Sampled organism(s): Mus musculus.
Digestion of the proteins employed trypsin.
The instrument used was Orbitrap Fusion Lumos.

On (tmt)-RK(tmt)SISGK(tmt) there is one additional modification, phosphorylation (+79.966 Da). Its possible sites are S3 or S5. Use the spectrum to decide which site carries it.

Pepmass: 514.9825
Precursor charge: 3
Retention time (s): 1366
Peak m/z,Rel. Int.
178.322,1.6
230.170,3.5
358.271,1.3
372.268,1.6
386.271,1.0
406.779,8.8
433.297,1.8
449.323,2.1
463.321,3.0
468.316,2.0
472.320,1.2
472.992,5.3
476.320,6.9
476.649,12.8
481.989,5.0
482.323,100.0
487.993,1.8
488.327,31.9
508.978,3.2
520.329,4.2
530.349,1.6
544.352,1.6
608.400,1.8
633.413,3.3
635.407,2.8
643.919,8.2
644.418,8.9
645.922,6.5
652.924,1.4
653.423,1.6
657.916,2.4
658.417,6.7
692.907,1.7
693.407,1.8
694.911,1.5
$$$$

S3 accounts for y3 at 520.329 and y4 at 633.413, which S5 cannot do. The site is S3, and the peptide is written (tmt)-RK(tmt)S(ph)ISGK(tmt).

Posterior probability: 98%
Fragment annotation: intact tag = 230.17; b2++ = 372.27; b1 = 386.27; b3-H3PO4++ = 406.78; y2 = 433.30; b4-H3PO4++ = 463.32; p-H3PO4+++ = 482.32; p-H2O+++ = 508.98; y3 = 520.33; y6-H3PO4++ = 530.35; y4 = 633.41